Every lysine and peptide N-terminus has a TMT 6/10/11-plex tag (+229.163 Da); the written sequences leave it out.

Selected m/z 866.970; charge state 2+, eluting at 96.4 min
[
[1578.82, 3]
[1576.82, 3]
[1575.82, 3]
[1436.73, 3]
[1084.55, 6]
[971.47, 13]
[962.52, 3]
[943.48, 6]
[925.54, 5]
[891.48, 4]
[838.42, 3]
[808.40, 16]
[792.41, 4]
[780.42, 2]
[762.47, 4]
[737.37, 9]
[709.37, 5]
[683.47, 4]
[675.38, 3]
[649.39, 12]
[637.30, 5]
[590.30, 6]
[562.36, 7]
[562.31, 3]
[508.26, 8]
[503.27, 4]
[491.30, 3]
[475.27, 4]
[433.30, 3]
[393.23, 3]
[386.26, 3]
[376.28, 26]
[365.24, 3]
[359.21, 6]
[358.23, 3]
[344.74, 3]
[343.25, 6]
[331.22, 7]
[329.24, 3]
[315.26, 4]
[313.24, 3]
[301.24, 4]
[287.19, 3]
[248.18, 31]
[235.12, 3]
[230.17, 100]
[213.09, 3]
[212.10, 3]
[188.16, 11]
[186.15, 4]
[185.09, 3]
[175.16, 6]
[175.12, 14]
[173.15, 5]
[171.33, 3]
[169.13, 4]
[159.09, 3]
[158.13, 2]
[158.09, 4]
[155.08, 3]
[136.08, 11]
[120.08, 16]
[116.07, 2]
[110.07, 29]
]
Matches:
* EGSSFAYISWK, probability 0.99
Backbone bonds with an ion: 9 of 10 | Protein match: Peptide-N(4)-(N-acetyl-beta-glucosaminyl)asparagine amidase (NGLY1, Q96IV0) | Organism: Homo sapiens
Identified fragments:
[
[1578.82, 3] = ?
[1576.82, 3] = ?
[1575.82, 3] = ?
[1436.73, 3] = ?
[1084.55, 6] = b8+
[971.47, 13] = b7+
[962.52, 3] = ?
[943.48, 6] = a7+
[925.54, 5] = y5+
[891.48, 4] = ?
[838.42, 3] = ?
[808.40, 16] = b6+
[792.41, 4] = ?
[780.42, 2] = ?
[762.47, 4] = y4+
[737.37, 9] = b5+
[709.37, 5] = a5+
[683.47, 4] = ?
[675.38, 3] = ?
[649.39, 12] = y3+
[637.30, 5] = ?
[590.30, 6] = b4+
[562.36, 7] = y2+
[562.31, 3] = a4+
[508.26, 8] = ?
[503.27, 4] = b3+
[491.30, 3] = ?
[475.27, 4] = a3+
[433.30, 3] = ?
[393.23, 3] = ?
[386.26, 3] = ?
[376.28, 26] = y1+
[365.24, 3] = ?
[359.21, 6] = b1+
[358.23, 3] = ?
[344.74, 3] = ?
[343.25, 6] = ?
[331.22, 7] = a1+
[329.24, 3] = ?
[315.26, 4] = ?
[313.24, 3] = ?
[301.24, 4] = ?
[287.19, 3] = ?
[248.18, 31] = ?
[235.12, 3] = ?
[230.17, 100] = tag ion
[213.09, 3] = ?
[212.10, 3] = ?
[188.16, 11] = ?
[186.15, 4] = ?
[185.09, 3] = ?
[175.16, 6] = ?
[175.12, 14] = ?
[173.15, 5] = ?
[171.33, 3] = ?
[169.13, 4] = ?
[159.09, 3] = immonium W
[158.13, 2] = ?
[158.09, 4] = ?
[155.08, 3] = ?
[136.08, 11] = immonium Y
[120.08, 16] = immonium F
[116.07, 2] = ?
[110.07, 29] = ?
]

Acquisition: Material from Homo sapiens was analysed. Recorded for this sample: strain: HUDEP2; material: cells; mixed conditions: wild type and HBB knockout. The peptides come from proteins digested with trypsin. Acquisition: HCD on LTQ Orbitrap.